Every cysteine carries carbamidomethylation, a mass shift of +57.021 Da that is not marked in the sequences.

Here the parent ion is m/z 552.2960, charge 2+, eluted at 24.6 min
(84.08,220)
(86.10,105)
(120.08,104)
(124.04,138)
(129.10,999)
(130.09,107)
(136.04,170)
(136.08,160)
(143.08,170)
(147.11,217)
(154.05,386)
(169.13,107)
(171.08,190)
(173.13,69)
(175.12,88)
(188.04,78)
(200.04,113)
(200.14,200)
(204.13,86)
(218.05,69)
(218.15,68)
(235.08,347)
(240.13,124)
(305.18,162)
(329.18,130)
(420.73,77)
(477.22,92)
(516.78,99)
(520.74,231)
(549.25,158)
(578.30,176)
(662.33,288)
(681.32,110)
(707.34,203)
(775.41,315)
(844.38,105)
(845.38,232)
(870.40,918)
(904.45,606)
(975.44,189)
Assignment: AKEIIEMNR (confidence 99%)
Mods: none
Bonds covered: 6 of 8
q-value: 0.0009
Interpreted peaks:
(84.08,220) <imm. K-NH3>
(86.10,105) <imm. L/I>
(120.08,104) <?>
(124.04,138) <?>
(129.10,999) <?>
(130.09,107) <?>
(136.04,170) <?>
(136.08,160) <?>
(143.08,170) <?>
(147.11,217) <?>
(154.05,386) <?>
(169.13,107) <?>
(171.08,190) <?>
(173.13,69) <?>
(175.12,88) <y1>
(188.04,78) <?>
(200.04,113) <?>
(200.14,200) <b2>
(204.13,86) <?>
(218.05,69) <?>
(218.15,68) <?>
(235.08,347) <?>
(240.13,124) <?>
(305.18,162) <?>
(329.18,130) <b3>
(420.73,77) <?>
(477.22,92) <?>
(516.78,99) <y8^2>
(520.74,231) <?>
(549.25,158) <y4>
(578.30,176) <?>
(662.33,288) <y5>
(681.32,110) <?>
(707.34,203) <?>
(775.41,315) <y6>
(844.38,105) <?>
(845.38,232) <?>
(870.40,918) <?>
(904.45,606) <y7>
(975.44,189) <?>
Probable co-eluting peptide: SM[Oxidation]YECLSAK, 2+, precursor 552.74. Ions: y1 147.11, y2 218.15, b2 235.08, y3 305.18, y5 578.30, y6 707.34, y7 870.40

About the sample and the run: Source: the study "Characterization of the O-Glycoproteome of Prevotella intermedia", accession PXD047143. In terms of species, the sample is from Prevotella intermedia ATCC 25611 = DSM 20706. The sample: strain: ATCC 25611. Enzymatic digestion was performed using trypsin. The instrument in this experiment was Orbitrap Fusion Lumos.